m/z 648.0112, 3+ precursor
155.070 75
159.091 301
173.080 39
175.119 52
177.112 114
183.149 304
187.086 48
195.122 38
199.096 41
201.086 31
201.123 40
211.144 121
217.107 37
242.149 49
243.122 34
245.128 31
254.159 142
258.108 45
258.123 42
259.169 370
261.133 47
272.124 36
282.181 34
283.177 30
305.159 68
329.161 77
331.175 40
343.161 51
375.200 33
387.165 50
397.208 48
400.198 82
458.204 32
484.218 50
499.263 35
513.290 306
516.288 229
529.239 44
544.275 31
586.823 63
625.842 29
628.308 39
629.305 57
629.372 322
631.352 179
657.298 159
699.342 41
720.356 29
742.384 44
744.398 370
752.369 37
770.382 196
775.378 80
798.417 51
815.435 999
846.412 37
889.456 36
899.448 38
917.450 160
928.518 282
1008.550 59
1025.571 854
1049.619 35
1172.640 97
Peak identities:
mz,ion
159.09,immonium W
175.12,y1
183.15,internal PI-CO
201.09,internal AE
211.14,internal PI
242.15,internal AGL
245.13,internal FP
258.11,internal EAG
258.12,internal AW
272.12,internal AEA
282.18,internal PIA
329.16,b3
343.16,internal DLN
387.17,internal WAE
397.21,internal PIAD
400.20,b4
458.20,internal AWAE
499.26,y4-NH3
513.29,y9 2+
516.29,y4
529.24,b5
586.82,y10 2+
629.31,a7
629.37,y5
657.30,b7
742.38,a8
744.40,y6
752.37,b8-H2O
770.38,b8
815.44,y7
889.46,a9
917.45,b9
928.52,y8
1008.55,y9-NH3
1025.57,y9
1172.64,y10
Candidate sequences:
1. AAWAEAGLFPIADLNNLR: near certain
PTMs: none
Molecular formula: C89H136N24O25
Precursor mass error: +0.5 ppm
Share of listed intensity explained: 76%
Protein: transketolase (Tkt, Q9VHN7)
Peptide ends: one end was not made by the enzyme
Order taken from the database: A1-W3, A6-G7, N15-L17

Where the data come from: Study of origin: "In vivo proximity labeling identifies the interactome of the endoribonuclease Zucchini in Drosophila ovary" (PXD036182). Taxonomy: Drosophila melanogaster. Experimental condition: material: ovary; extract: streptavidin-enriched biotinylated peptides. The enzyme used for digestion was trypsin. Fragmentation by HCD; spectra measured on Orbitrap Eclipse.